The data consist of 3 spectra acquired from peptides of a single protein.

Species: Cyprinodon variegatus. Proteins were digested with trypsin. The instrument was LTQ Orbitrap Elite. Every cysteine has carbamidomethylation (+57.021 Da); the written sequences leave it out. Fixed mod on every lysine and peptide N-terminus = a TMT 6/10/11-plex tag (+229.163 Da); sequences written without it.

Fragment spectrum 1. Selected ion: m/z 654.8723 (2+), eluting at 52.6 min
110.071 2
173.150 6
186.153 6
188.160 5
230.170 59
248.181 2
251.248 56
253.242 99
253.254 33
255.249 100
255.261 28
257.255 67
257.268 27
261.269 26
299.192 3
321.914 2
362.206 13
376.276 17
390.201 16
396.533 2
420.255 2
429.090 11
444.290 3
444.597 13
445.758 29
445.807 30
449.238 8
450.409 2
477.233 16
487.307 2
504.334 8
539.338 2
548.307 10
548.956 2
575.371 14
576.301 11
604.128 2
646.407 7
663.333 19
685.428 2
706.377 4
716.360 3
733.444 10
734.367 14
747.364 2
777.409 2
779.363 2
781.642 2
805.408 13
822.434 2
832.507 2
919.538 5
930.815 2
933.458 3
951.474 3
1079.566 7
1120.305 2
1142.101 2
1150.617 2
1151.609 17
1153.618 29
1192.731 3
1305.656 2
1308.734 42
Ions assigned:
m/z 230.170: whole tag
m/z 362.206: a1
m/z 376.276: y1
m/z 390.201: b1
m/z 449.238: a2
m/z 477.233: b2
m/z 487.307: y2-NH3
m/z 504.334: y2
m/z 548.307: a3
m/z 575.371: y3
m/z 576.301: b3
m/z 646.407: y4
m/z 663.333: b4
m/z 706.377: a5
m/z 716.360: b5-H2O
m/z 733.444: y5
m/z 734.367: b5
m/z 777.409: a6
m/z 805.408: b6
m/z 832.507: y6
m/z 919.538: y7
m/z 933.458: b7
m/z 1308.734: p
Assignment: CSVSAAQK
ID confidence: 0.99

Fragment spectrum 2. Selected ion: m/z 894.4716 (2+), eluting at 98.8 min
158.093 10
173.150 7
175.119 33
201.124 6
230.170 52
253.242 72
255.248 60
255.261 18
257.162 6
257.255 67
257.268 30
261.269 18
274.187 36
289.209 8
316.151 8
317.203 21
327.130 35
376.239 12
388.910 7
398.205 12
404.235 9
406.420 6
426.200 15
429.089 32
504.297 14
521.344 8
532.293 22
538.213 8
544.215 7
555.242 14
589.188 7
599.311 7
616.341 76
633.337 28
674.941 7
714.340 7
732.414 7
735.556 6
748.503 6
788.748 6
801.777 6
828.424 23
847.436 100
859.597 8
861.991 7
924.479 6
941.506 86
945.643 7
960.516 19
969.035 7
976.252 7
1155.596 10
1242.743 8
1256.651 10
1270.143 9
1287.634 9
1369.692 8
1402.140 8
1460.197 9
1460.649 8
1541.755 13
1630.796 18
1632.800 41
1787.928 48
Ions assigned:
m/z 158.093: y1-NH3
m/z 175.119: y1
m/z 201.124: internal TV
m/z 230.170: whole tag
m/z 257.162: y2-NH3
m/z 274.187: y2
m/z 289.209: a1
m/z 316.151: internal TVD
m/z 317.203: b1
m/z 327.130: internal PDN
m/z 376.239: a2
m/z 404.235: b2
m/z 426.200: internal PDNV
m/z 504.297: a3
m/z 532.293: b3
m/z 555.242: internal PDNVE
m/z 599.311: y5-NH3
m/z 616.341: y5
m/z 633.337: b4
m/z 714.340: y6-NH3
m/z 732.414: b5
m/z 828.424: y7
m/z 847.436: b6
m/z 924.479: y8-NH3
m/z 941.506: y8
m/z 960.516: b7
m/z 1155.596: y10
m/z 1256.651: y11
m/z 1787.928: p
Assignment: SSQTVDLPDNVEVR
ID confidence: 0.99

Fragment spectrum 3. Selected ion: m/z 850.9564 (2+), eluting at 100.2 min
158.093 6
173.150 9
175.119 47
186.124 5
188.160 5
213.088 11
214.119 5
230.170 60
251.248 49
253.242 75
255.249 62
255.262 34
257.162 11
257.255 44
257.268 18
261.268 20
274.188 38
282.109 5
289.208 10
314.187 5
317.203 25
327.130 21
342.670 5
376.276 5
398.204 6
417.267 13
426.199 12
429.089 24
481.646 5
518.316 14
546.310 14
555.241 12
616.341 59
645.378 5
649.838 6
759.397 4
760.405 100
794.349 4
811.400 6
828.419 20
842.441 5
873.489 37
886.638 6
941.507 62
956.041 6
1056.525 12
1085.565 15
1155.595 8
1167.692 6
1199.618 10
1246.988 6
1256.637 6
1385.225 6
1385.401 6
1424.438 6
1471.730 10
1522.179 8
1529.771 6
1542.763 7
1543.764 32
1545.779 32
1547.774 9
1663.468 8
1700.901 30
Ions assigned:
m/z 158.093: y1-NH3
m/z 175.119: y1
m/z 186.124: internal NV-CO
m/z 213.088: internal PD
m/z 214.119: internal NV
m/z 230.170: whole tag
m/z 257.162: y2-NH3
m/z 274.188: y2
m/z 289.208: a1
m/z 317.203: b1
m/z 327.130: internal PDN
m/z 417.267: a2
m/z 426.199: internal PDNV
m/z 518.316: a3
m/z 546.310: b3
m/z 555.241: internal PDNVE
m/z 616.341: y5
m/z 645.378: b4
m/z 760.405: b5
m/z 811.400: y7-NH3
m/z 828.419: y7
m/z 842.441: p-NH3^2
m/z 873.489: b6
m/z 941.507: y8
m/z 1056.525: y9
m/z 1085.565: b8
m/z 1155.595: y10
m/z 1199.618: b9
m/z 1700.901: p
Assignment: SQTVDLPDNVEVR
ID confidence: 0.99

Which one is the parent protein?
Large ribosomal subunit protein uL6 (A0A3Q2CKD1).

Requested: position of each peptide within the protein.
SSQTVDLPDNVEVR (6-19), SQTVDLPDNVEVR (7-19), CSVSAAQK (134-141).

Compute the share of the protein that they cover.
11%, that is 22 of 192 residues.